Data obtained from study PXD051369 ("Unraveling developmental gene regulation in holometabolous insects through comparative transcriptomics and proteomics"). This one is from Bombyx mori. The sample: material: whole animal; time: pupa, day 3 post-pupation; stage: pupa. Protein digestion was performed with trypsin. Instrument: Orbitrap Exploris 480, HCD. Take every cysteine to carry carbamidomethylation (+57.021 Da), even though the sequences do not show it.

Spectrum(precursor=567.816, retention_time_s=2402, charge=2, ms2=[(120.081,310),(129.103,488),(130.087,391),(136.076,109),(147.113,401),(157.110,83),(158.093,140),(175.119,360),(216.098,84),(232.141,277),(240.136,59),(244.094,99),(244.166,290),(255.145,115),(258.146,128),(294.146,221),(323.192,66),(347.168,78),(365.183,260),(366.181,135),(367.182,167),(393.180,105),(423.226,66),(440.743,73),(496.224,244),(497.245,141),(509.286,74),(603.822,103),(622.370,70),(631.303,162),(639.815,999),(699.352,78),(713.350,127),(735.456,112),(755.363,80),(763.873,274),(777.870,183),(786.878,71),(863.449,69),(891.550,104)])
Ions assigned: {"y1 +K": 147.113, "y2 +P": 244.166, "y5 +HAG": 509.286, "y5++": 255.145, "y6 +I": 622.370, "y7 +I": 735.456, "y9 +GV": 891.550, "b2 +NE": 244.094, "y1-H2O": 129.103, "y1-NH3": 130.087, "a2": 216.098}
Plausible peptides:
1. NEGVIIHAGPK, probability 0.99
Formula: C50H83N15O15
Calculated mass: 1133.6193 Da
Bond coverage: 6 of 10
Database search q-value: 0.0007
Order taken from the database: N1-E2, G3-V4, H7-G9